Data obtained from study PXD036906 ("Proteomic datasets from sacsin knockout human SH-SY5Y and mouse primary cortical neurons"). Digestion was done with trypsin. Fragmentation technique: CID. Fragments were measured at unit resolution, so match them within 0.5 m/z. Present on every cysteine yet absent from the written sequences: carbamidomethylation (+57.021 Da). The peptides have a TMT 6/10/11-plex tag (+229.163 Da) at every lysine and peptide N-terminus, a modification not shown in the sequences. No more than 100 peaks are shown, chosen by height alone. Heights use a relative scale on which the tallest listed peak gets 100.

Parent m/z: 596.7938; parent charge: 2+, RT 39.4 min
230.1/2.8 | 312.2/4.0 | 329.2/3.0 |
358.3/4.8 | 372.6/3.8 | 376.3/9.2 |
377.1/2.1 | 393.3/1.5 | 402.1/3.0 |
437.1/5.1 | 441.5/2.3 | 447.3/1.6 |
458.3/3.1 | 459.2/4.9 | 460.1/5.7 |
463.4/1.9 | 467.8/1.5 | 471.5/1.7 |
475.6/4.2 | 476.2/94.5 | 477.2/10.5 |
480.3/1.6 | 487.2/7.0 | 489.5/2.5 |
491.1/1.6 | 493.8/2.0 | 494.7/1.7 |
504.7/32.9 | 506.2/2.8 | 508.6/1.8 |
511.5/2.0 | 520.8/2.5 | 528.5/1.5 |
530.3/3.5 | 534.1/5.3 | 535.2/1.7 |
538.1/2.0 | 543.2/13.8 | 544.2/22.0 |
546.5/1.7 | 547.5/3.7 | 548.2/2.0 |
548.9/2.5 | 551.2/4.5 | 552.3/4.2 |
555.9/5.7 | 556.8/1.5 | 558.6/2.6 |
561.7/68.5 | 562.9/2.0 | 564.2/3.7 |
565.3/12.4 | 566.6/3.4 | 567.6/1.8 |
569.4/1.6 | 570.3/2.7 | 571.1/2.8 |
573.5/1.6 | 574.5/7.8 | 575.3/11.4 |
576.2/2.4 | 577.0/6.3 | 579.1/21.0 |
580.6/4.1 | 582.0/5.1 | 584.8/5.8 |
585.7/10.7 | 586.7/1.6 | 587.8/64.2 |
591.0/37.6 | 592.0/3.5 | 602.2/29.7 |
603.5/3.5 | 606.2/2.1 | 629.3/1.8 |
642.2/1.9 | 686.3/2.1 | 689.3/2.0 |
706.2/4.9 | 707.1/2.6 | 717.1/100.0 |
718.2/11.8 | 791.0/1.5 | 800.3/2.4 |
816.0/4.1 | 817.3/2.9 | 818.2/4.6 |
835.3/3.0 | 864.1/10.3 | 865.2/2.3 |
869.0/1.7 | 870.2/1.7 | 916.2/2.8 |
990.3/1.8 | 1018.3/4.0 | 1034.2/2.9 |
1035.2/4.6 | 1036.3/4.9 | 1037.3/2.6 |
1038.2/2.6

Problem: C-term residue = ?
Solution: Arginine, written R.

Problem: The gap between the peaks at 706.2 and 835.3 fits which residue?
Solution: The spacing of 129.1 matches glutamate (E), whose residue mass is 129.0.

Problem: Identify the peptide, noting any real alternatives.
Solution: QEDDFPGR (99%)

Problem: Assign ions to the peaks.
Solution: 329.2 -> y3; 476.2 -> y4; 477.2 -> y4 M+1; 487.2 -> b2; 587.8 -> parent-H2O++; 591.0 -> y5; 592.0 -> y5 M+1; 602.2 -> b3; 706.2 -> y6; 707.1 -> y6 M+1; 717.1 -> b4; 718.2 -> b4 M+1; 817.3 -> y7-H2O; 818.2 -> y7-NH3; 835.3 -> y7; 864.1 -> b5; 865.2 -> b5 M+1; 1018.3 -> b7